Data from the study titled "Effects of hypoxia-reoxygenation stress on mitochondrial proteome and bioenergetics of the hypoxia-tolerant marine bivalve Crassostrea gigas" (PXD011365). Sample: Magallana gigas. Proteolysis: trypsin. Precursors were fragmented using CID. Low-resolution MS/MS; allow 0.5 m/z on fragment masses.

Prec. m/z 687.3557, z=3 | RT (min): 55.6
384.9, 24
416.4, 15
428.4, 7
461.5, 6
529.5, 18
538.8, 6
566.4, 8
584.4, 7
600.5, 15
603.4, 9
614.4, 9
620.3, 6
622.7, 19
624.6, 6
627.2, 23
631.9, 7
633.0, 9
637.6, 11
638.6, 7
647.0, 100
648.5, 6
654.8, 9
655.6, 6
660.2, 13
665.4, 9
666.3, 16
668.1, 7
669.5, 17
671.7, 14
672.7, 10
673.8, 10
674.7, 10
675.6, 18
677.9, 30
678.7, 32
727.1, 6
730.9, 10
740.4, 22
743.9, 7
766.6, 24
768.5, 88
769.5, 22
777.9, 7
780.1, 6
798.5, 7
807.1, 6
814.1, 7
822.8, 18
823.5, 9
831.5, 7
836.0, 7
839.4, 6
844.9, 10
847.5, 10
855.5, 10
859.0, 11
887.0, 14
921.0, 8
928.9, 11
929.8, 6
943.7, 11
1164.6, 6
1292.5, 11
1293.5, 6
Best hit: ALKEAADVMM(+15.99)ESPAAIQLR
Chance of being right: 0.80
Not ruled out: ALKEAADVM(+15.99)MESPAAIQLR, probability 0.15
Localization is not certain.
Fragment matches (best match):
384.9, 24 <y7^2+>
416.4, 15 <y3>
428.4, 7 <y8^2+>
461.5, 6 <?>
529.5, 18 <y4>
538.8, 6 <b10^2+>
566.4, 8 <?>
584.4, 7 <b6>
600.5, 15 <y5>
603.4, 9 <b11^2+>
614.4, 9 <?>
620.3, 6 <?>
622.7, 19 <?>
624.6, 6 <?>
627.2, 23 <?>
631.9, 7 <y11^2+>
633.0, 9 <?>
637.6, 11 <?>
638.6, 7 <?>
647.0, 100 <b12^2+>
648.5, 6 <?>
654.8, 9 <?>
655.6, 6 <?>
660.2, 13 <?>
665.4, 9 <?>
666.3, 16 <?>
668.1, 7 <?>
669.5, 17 <?>
671.7, 14 <?>
672.7, 10 <?>
673.8, 10 <?>
674.7, 10 <?>
675.6, 18 <?>
677.9, 30 <?>
678.7, 32 <?>
727.1, 6 <?>
730.9, 10 <b14^2+>
740.4, 22 <?>
743.9, 7 <?>
766.6, 24 <b15^2+>
768.5, 88 <y7>
769.5, 22 <y7 13C>
777.9, 7 <?>
780.1, 6 <?>
798.5, 7 <b8>
807.1, 6 <?>
814.1, 7 <b16-18^2+>
822.8, 18 <?>
823.5, 9 <?>
831.5, 7 <?>
836.0, 7 <?>
839.4, 6 <?>
844.9, 10 <?>
847.5, 10 <?>
855.5, 10 <y8>
859.0, 11 <?>
887.0, 14 <b17^2+>
921.0, 8 <?>
928.9, 11 <?>
929.8, 6 <?>
943.7, 11 <b18^2+>
1164.6, 6 <?>
1292.5, 11 <b12>
1293.5, 6 <b12 13C>